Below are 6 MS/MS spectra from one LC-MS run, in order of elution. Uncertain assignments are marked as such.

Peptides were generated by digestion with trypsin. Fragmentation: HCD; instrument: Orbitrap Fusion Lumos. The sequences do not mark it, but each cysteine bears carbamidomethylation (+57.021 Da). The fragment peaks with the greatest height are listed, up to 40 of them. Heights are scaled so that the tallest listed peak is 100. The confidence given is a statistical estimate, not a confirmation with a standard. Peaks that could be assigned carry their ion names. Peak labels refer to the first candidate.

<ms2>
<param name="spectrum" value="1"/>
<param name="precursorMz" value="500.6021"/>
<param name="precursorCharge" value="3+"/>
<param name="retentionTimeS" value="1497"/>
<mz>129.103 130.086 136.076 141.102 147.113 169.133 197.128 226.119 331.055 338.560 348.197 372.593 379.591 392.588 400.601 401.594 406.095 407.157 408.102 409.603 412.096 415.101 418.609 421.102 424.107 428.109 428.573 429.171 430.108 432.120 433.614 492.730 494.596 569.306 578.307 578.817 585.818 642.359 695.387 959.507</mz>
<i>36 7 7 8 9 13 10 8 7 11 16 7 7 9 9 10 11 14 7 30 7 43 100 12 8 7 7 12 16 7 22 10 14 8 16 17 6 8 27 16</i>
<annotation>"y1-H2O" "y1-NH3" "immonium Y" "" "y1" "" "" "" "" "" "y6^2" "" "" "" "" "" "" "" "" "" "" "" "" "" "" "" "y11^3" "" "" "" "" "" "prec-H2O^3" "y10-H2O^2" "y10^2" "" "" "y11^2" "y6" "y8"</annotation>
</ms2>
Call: TDKPVYTPHQSVK (probable)
Modifications: none
Theoretical neutral mass: 1498.7780 Da
Neutral mass: 1498.784 Da

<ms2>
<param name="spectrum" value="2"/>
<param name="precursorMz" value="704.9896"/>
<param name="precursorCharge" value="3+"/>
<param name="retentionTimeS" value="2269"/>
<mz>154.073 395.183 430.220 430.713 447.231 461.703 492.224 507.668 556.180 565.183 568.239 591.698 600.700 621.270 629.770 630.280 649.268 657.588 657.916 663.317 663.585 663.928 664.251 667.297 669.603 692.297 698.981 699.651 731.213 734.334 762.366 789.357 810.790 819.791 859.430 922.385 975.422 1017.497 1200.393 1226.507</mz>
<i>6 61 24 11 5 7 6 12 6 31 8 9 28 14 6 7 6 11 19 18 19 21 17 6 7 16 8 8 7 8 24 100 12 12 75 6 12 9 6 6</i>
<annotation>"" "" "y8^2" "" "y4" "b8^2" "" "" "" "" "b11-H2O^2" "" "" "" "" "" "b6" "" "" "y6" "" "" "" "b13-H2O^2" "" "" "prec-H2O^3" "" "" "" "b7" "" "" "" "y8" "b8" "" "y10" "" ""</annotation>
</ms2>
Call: M[Oxidation]HPVE[Dehydrated]GICSSGTPVTDSQGR (unlikely)
Neutral mass: 2111.947 Da

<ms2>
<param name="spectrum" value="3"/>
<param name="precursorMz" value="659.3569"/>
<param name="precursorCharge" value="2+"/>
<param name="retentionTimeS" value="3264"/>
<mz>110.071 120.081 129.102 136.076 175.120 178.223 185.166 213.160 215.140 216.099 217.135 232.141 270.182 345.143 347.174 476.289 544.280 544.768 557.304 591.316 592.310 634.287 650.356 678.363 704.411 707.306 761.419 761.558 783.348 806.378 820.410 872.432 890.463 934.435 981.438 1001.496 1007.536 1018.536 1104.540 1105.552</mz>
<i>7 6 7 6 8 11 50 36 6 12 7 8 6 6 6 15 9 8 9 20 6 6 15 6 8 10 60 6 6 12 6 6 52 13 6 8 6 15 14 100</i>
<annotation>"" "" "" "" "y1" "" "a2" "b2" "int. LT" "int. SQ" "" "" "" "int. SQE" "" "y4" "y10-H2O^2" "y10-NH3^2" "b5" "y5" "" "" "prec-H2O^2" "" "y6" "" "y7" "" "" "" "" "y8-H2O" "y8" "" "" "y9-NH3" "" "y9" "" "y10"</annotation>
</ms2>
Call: VLSQEGIDSLTR (confident)
Modifications: none
Theoretical neutral mass: 1316.6936 Da
Neutral mass: 1316.699 Da

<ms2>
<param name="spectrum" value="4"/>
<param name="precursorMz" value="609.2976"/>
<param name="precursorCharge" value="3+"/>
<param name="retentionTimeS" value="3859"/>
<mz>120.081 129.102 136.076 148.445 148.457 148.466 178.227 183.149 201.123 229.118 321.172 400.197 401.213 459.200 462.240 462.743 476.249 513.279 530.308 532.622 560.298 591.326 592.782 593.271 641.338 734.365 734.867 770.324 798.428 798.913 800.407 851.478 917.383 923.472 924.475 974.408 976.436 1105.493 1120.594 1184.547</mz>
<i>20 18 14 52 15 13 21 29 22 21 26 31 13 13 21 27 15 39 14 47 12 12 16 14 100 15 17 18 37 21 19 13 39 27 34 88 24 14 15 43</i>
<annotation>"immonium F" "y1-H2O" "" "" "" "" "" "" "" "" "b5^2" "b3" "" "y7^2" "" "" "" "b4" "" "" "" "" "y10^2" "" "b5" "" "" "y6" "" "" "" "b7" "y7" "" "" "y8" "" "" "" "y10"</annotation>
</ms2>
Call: RDQIQPLGFCDFNSK at M+1 (probable)
Modifications: only the fixed ones
Theoretical neutral mass: 1823.8625 Da
Neutral mass: 1824.871 Da (M+1 peak)

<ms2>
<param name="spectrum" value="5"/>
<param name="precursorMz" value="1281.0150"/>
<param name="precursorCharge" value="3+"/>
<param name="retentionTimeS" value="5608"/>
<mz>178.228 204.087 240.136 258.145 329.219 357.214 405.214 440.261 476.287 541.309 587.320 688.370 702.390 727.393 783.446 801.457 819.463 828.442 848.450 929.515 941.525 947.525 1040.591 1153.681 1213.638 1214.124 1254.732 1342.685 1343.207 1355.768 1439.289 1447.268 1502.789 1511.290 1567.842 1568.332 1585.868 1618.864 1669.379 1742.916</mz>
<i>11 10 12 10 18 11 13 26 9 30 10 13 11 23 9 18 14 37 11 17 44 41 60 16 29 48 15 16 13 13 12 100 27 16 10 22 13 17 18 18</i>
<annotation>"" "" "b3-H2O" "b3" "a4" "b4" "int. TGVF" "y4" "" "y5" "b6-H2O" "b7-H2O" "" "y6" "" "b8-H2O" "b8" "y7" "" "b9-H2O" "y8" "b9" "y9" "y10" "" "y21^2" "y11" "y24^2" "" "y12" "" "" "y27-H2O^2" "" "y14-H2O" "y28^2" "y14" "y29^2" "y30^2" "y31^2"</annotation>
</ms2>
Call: VTGVFTTLQPLGSIPHYN[Deamidated]TEVTETTIVITWTPAPR (probable)
Modifications: deamidation on N18
Theoretical neutral mass: 3839.9986 Da
Neutral mass: 3840.023 Da

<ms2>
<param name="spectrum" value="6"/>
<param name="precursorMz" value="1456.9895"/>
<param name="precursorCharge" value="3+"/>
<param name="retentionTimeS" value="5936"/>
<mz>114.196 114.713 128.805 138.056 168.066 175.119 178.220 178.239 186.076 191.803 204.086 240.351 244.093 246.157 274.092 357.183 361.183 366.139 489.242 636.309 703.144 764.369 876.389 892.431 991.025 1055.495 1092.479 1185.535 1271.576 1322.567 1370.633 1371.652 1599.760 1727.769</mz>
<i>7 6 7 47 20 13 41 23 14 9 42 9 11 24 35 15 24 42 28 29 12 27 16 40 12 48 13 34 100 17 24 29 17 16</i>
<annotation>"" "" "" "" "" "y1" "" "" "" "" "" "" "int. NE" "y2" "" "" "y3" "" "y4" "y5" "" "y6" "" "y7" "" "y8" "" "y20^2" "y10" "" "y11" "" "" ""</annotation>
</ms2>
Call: AFVHWYTGEGMDINEFTEAESNIQDLVSEYQQFQDAR at M+1 (unlikely); else AFVHWYTGEGMDIN[Deamidated]EFTEAESNIQDLVSEYQQFQDAR (unlikely); else AFVHWYTGEGMDINEFTEAESNIQ[Deamidated]DLVSEYQQFQDAR (unlikely); else AFVHWYTGEGMDINEFTEAESN[Deamidated]IQDLVSEYQQFQDAR (unlikely)
Neutral mass: 4367.947 Da (M+1 peak)